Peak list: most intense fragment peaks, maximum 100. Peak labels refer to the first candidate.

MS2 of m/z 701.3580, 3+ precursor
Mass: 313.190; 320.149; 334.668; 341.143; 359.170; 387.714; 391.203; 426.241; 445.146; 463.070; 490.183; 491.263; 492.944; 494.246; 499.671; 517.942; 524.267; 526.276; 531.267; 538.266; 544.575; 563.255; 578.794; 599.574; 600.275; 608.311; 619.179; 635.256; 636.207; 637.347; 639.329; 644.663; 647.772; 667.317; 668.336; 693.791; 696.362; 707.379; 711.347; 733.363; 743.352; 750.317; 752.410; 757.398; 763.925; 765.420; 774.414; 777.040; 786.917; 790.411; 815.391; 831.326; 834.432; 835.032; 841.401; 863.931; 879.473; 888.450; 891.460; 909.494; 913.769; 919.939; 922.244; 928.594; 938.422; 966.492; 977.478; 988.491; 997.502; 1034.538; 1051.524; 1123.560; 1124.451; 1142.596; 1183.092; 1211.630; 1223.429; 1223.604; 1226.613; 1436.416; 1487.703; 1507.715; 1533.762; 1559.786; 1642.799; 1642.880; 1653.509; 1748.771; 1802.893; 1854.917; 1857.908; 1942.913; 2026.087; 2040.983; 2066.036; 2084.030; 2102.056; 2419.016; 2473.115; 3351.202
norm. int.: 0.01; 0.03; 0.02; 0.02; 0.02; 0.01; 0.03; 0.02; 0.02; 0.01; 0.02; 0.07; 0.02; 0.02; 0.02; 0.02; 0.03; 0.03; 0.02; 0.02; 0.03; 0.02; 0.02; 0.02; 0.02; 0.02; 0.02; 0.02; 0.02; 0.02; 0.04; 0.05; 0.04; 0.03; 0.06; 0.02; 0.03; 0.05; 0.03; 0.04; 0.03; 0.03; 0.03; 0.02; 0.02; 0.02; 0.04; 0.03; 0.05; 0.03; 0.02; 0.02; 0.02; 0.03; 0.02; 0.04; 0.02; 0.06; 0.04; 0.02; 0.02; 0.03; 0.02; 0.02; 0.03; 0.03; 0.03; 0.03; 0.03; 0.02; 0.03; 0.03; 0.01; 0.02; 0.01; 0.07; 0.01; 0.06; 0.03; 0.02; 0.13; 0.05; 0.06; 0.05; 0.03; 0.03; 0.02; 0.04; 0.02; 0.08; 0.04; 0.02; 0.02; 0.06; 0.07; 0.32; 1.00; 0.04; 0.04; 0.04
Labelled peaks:
* 387.714 = y6++
* 524.267 = y4
* 526.276 = b10++
* 637.347 = y5
* 667.317 = b6
* 733.363 = b13++
* 757.398 = y6-NH3
* 774.414 = y6
* 786.917 = y13++
* 879.473 = b8
* 888.450 = y7
* 1034.538 = b10-NH3
* 1051.524 = y8
* 1223.604 = y10
* 1854.917 = b16
* 2102.056 = precursor
Leading candidate: TANKDHLVTAYNHLFETK (confidence 90%)
Chemical formula: C94H144N26O29 | Calculated mass: 2101.0593 Da | Share of listed intensity explained: 35% | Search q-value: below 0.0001 | Protein match: Peptidyl-prolyl cis-trans isomerase FKBP3 (FKBP3, Q00688)

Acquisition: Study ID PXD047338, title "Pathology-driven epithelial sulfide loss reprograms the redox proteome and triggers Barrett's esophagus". Derived from Homo sapiens. Biopsies lysed in HEN buffer with NBF-Cl; persulfidated proteins enriched (dimedone-based switch) or total proteome after methanol/chloroform precipitation; trypsin digestion, HLB desalting; nanoLC C18 gradient, timsTOF Pro 2 PASEF DDA; PEAKS Online. Peptides were generated by digestion with trypsin. Acquired on timsTOF Pro 2.